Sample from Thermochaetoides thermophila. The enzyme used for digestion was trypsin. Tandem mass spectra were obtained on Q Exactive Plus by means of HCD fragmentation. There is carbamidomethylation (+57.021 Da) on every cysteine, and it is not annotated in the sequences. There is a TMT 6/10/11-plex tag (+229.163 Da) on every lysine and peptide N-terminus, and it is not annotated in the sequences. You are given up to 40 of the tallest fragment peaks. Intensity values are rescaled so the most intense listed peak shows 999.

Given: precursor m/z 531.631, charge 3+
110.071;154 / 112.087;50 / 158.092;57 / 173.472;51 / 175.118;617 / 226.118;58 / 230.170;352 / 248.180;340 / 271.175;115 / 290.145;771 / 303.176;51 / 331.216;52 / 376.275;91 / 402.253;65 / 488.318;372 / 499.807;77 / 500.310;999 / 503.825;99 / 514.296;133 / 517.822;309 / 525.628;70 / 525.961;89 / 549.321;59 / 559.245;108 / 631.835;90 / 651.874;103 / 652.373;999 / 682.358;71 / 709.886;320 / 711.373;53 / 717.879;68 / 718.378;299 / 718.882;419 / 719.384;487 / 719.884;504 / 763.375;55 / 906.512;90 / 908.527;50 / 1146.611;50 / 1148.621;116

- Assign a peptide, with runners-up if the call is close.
  1) TAFQKPGDDR (confidence 0.99)

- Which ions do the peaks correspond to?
  112.087 [imm. R-17]; 158.092 [y(1)-17]; 175.118 [y(1)]; 230.170 [tag ion]; 290.145 [y(2)]; 331.216 [b(1)]; 402.253 [b(2)]; 517.822 [b(5)(2+)]; 525.628 [precursor-18(3+)]; 525.961 [precursor-18(3+) M+1]; 549.321 [b(3)]; 559.245 [y(5)]; 631.835 [y(9)(2+)]; 652.373 [b(8)(2+)]; 709.886 [b(9)(2+)]

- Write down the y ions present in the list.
  y1, y2, y5 and y9.

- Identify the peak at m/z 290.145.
  The peak at m/z 290.145 is the ion y(2), which here means the last 2 residues (DR), charge 1+.

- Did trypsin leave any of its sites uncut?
  None.

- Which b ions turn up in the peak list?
  b1, b2, b3, b5, b8 and b9.